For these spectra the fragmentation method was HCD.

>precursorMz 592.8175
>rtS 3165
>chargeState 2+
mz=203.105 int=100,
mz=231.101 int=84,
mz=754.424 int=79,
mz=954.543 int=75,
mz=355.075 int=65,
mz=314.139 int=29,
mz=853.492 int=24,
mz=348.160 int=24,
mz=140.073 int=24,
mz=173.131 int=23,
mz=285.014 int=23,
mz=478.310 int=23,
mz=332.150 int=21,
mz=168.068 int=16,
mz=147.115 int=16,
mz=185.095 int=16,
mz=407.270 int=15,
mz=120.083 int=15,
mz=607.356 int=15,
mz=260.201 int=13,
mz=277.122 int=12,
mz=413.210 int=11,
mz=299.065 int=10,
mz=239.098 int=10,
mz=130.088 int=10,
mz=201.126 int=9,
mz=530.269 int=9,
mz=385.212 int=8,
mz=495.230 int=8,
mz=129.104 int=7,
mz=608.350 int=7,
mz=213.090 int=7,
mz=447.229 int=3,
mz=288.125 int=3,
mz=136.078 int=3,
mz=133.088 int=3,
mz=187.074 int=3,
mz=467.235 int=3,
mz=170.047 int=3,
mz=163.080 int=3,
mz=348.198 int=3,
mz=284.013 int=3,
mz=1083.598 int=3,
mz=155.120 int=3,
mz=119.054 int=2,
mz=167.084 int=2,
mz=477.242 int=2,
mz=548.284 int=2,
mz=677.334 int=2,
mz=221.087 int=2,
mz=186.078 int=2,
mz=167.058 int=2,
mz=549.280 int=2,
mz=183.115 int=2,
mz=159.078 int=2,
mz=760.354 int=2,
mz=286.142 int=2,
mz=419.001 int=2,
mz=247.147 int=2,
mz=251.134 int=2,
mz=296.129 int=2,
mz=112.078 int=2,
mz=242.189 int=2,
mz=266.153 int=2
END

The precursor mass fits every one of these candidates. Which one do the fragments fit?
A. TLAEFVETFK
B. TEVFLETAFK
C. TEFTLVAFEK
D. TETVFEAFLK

Select D (TETVFEAFLK).

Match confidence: 99%
Peak assignments: imm F = 120.083, y1-H2O = 129.104, y1-NH3 = 130.088, y1 = 147.115, internal TV-CO = 173.131, internal TV-H2O = 183.115, internal TV = 201.126, a2 = 203.105, b2-H2O = 213.090, b2 = 231.101, y2-H2O = 242.189, internal VF = 247.147, y2 = 260.201, internal FE = 277.122, b3-H2O = 314.139, b3 = 332.150, internal FEA = 348.160, internal TVF = 348.198, y3 = 407.270, b4-H2O = 413.210, internal VFEA = 447.229, internal ETVF = 477.242, y4 = 478.310, internal FEAF = 495.230, y5 = 607.356, y6 = 754.424, y7 = 853.492, y8 = 954.543